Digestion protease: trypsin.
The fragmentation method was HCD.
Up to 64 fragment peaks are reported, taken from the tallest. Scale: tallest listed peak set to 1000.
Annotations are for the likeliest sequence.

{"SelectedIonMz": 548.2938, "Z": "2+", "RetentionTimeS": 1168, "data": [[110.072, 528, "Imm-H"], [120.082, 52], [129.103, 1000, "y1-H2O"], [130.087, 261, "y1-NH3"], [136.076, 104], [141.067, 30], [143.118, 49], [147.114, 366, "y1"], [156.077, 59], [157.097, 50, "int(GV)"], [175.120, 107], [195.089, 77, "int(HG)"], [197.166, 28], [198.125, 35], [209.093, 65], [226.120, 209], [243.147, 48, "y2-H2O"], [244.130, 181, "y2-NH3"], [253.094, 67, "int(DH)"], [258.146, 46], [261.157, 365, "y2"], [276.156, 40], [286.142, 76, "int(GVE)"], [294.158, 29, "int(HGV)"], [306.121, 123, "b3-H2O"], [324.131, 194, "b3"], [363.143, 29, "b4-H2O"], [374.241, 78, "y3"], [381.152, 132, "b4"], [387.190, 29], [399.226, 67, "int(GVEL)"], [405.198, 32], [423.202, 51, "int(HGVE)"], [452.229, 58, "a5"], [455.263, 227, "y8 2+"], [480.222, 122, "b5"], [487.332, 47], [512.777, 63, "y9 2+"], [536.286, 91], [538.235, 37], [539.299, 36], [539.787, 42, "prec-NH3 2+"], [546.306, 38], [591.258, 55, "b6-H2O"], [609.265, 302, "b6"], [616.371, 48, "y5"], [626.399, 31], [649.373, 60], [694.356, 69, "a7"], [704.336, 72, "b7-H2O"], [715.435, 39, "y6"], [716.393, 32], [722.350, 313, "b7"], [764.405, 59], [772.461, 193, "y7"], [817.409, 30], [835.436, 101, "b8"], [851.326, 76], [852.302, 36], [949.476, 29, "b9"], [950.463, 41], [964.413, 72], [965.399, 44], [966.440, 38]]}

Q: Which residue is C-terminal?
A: K, that is, lysine.

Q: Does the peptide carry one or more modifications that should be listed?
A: No modification to report.

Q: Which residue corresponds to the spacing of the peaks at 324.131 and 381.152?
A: The gap equals 57.021 and corresponds to glycine (G), which has a residue mass of 57.021.

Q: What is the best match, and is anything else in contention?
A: ADHGVELLNK
How sure: confident, 99%

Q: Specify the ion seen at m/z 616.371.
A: What appears at m/z 616.371 is y5, namely the last 5 residues (ELLNK), charge 1+.

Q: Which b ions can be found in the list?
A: b3, b4, b5, b6, b7, b8 and b9.

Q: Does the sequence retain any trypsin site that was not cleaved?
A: Zero missed sites.

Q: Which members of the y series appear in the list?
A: y1, y2, y3, y5, y6, y7, y8 and y9.